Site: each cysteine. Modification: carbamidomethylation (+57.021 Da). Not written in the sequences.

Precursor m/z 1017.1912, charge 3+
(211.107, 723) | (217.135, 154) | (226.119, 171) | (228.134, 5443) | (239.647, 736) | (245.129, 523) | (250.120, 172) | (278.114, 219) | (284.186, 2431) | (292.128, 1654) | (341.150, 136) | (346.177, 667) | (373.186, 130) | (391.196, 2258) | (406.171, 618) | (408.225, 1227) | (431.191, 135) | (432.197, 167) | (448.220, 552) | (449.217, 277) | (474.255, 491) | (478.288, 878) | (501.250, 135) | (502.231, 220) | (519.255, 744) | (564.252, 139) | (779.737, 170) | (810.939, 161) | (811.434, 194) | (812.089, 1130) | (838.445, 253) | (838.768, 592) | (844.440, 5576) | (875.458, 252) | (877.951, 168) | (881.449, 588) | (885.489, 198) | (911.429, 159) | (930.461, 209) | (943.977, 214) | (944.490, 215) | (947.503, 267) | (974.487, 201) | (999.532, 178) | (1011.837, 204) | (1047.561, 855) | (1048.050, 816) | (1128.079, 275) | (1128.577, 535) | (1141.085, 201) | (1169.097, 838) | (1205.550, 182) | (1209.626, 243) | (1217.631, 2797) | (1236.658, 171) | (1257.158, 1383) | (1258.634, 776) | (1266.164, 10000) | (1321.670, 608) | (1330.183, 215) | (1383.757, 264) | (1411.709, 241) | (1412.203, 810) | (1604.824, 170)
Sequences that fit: {"LNYQPPGWSEKEGISLVGFPVSADRFR": "strong, 90%"}
Elemental formula: C140H209N37O40 | Calculated mass: 3048.5458 Da | Error: +2.0 ppm | Matched intensity: 62% | Cleavages seen: 10 of 26 | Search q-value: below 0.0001 | Protein: DUF1302 domain-containing protein (MXAN_2659, Q1D8Z5) | Position in protein: 122-148 | Taxon: Myxococcus xanthus | Order taken from the database: L1-N2, G7-W8, S9-K11, G13-F19, P20-D24, R25-R27
Annotated peaks: 211.107 = b2-NH3, 226.119 = internal QP, 228.134 = b2, 239.647 = y3 2+, 245.129 = internal FP, 250.120 = internal NY-CO, 278.114 = internal NY, 292.128 = internal YQ, 373.186 = b3-H2O, 391.196 = b3, 406.171 = internal NYQ, 474.255 = y8 2+, 478.288 = y3, 501.250 = b4-H2O, 502.231 = b4-NH3, 519.255 = b4, 810.939 = y15 2+, 811.434 = y15 2+ isotope, 875.458 = y16 2+, 947.503 = y8, 1047.561 = y19 2+, 1141.085 = b21-H2O 2+, 1169.097 = y21 2+, 1217.631 = y22 2+, 1257.158 = y23-H2O 2+, 1266.164 = y23 2+, 1321.670 = y24-NH3 2+, 1330.183 = y24 2+, 1411.709 = y25 2+

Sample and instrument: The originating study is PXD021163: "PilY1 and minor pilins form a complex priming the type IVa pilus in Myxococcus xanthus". The sample analysed here came from Myxococcus xanthus DK 1622. Digestion enzyme: trypsin. The experiment used Q Exactive as its mass spectrometer.